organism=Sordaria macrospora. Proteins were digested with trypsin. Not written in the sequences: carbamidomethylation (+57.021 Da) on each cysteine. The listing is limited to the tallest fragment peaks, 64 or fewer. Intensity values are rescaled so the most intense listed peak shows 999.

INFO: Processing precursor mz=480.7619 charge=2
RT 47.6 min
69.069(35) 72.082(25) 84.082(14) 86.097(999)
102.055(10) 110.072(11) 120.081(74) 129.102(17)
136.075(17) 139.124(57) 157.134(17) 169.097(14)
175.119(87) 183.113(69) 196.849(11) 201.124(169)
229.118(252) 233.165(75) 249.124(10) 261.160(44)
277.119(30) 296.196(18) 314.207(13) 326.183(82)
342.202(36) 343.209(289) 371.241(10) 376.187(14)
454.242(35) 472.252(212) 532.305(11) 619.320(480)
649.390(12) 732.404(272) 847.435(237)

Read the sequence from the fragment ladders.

The precursor ion at m/z 480.7619 carries charge 2+, so its neutral mass is 959.509 Da.

y ions in order from the C-terminus, measured from water plus a proton (19.018):
y1 175.119: +156.101 = R
y3 343.209: +168.090 = a gap that fits A + P (order open)
y4 472.252: +129.043 = E
y5 619.320: +147.068 = F
y6 732.404: +113.084 = L/I
y7 847.435: +115.031 = D
Intact peptide (MH+) less the final y ion: 113.08 = L/I

Take a proton (1.007) as the start and read the b series from the N-terminus:
b2 229.118: +228.111 = a gap that fits D + L/I, or E + V, or M + P (order open)
b3 342.202: +113.084 = L/I

From these steps alone: LDLFE(168.090 Da)R. I and L are not distinguished.

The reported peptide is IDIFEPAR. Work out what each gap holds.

168.090 = PA (calculated 168.090)
Total: 959.508 Da calculated, 959.509 Da from the precursor.

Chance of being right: 0.99
What each peak is:
y1 +R	175.119
y3 +PA	343.209
y4 +E	472.252
y5 +F	619.320
y6 +I	732.404
y7 +D	847.435
b2 +ID	229.118
b3 +I	342.202
y3-NH3	326.183
y4-H2O	454.242
a2	201.124
a3	314.207
PA internal	169.097
IF-CO internal	233.165
FE-CO internal	249.124
IF internal	261.160
FE internal	277.119
DIF internal	376.187
imm L/I	86.097
imm E	102.055
imm F	120.081